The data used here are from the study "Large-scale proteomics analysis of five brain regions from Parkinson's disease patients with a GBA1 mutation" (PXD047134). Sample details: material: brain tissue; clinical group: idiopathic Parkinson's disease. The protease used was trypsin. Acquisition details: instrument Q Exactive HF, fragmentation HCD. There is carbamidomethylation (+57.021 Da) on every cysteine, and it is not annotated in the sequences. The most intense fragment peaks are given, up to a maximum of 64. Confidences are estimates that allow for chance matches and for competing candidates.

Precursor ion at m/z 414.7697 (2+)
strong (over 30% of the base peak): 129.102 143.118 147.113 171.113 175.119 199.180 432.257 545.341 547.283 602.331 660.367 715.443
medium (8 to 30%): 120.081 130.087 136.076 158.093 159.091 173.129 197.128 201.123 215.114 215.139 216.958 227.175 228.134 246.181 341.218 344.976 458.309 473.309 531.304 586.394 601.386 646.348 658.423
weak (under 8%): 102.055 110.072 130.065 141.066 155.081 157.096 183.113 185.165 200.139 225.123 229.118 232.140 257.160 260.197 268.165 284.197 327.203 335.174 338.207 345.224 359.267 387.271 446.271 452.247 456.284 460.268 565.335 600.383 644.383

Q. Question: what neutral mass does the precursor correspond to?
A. Neutral mass = 2 × (m/z − 1.00728) = 827.525 Da.

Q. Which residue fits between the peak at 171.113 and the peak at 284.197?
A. Spacing 113.084 -> leucine or isoleucine (L/I), residue mass 113.084.

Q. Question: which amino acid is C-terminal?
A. The residue is arginine (R).

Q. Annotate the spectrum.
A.
143.118 → a2
158.093 → y1-NH3
171.113 → b2
175.119 → y1
257.160 → y2-NH3
284.197 → b3
387.271 → y3
458.309 → y4
545.341 → y5
658.423 → y6
715.443 → y7

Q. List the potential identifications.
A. LGLSAIVR [0.98]

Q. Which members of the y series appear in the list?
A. y1, y3, y4, y5, y6 and y7.

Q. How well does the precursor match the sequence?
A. The computed m/z is 414.7687; the error is therefore +2.4 ppm.

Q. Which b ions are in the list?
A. b2 and b3.

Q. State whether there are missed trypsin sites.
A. Missed cleavages: none.